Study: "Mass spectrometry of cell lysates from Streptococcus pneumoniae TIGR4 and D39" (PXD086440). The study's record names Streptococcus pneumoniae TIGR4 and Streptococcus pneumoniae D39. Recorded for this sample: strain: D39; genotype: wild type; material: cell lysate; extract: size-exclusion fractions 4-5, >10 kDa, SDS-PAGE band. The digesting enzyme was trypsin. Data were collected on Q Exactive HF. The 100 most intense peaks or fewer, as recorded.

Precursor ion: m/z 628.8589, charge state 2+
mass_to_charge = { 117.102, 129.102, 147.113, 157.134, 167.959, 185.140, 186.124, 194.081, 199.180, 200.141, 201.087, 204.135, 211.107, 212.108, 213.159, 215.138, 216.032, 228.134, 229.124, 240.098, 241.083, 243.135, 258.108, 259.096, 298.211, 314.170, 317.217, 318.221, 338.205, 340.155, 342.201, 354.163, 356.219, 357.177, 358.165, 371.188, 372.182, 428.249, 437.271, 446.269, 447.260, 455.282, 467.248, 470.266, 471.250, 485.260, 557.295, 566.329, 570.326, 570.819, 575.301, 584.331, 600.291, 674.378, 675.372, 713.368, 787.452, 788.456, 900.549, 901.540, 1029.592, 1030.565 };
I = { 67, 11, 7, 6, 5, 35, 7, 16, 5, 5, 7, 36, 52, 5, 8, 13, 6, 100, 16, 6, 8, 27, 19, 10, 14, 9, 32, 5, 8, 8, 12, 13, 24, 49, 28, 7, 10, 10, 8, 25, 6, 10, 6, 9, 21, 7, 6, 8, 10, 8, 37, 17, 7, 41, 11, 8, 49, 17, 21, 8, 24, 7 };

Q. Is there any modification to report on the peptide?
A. The answer is no.

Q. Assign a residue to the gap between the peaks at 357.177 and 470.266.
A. The match is leucine or isoleucine (L/I): gap 113.089, residue mass 113.084.

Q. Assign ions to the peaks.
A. 147.113 (y1 +K) | 204.135 (y2 +G) | 317.217 (y3 +L) | 446.269 (y4 +E) | 575.301 (y5 +E) | 674.378 (y6 +V) | 787.452 (y7 +I) | 900.549 (y8 +I) | 1029.592 (y9 +E) | 228.134 (b2 +VQ) | 357.177 (b3 +E) | 470.266 (b4 +I) | 129.102 (y1-H2O) | 186.124 (y2-H2O) | 428.249 (y4-H2O) | 557.295 (y5-H2O) | 570.326 (y10-H2O^2) | 570.819 (y10-NH3^2) | 211.107 (b2-NH3) | 340.155 (b3-NH3) | 566.329 (b5-NH3) | 200.141 (a2) | 213.159 (int(IV)) | 215.138 (int(EI-CO)) | 240.098 (int(QE-H2O)) | 243.135 (int(EI)) | 258.108 (int(QE)) | 338.205 (int(EII-H2O)) | 342.201 (int(IVE)) | 356.219 (int(EII)) | 318.221 (y3 13C) | 788.456 (y7 13C)

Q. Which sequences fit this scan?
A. VQEIIVEELGK (prob. 99%)